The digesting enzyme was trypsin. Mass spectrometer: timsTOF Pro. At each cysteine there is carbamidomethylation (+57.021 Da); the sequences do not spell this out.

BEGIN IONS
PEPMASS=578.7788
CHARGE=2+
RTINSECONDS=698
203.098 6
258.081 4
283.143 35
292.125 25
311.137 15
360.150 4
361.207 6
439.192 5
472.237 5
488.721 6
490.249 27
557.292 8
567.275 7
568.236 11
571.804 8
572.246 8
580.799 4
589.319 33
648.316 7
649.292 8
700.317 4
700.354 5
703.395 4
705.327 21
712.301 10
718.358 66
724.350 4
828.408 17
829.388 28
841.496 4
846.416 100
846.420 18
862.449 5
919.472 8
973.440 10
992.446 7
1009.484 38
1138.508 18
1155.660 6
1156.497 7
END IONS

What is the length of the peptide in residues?
9 residues long.

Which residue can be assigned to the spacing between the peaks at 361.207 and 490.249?
The distance between the peaks is 129.042, which fits the residue mass of glutamate (E), 129.043.

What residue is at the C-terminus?
Lysine, i.e. K.

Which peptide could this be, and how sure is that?
1. FYQEVEVDK - 99%

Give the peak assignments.
718.358 → y6
1009.484 → y8
283.143 → a2
589.319 → y5
829.388 → y7-NH3
490.249 → y4
292.125 → YQ internal
846.420 → y7
828.408 → y7-H2O
311.137 → b2
568.236 → b4
649.292 → b5-H2O
992.446 → b8-H2O
361.207 → y3
700.354 → y6-H2O
439.192 → b3
472.237 → y4-H2O

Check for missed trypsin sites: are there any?
No, none.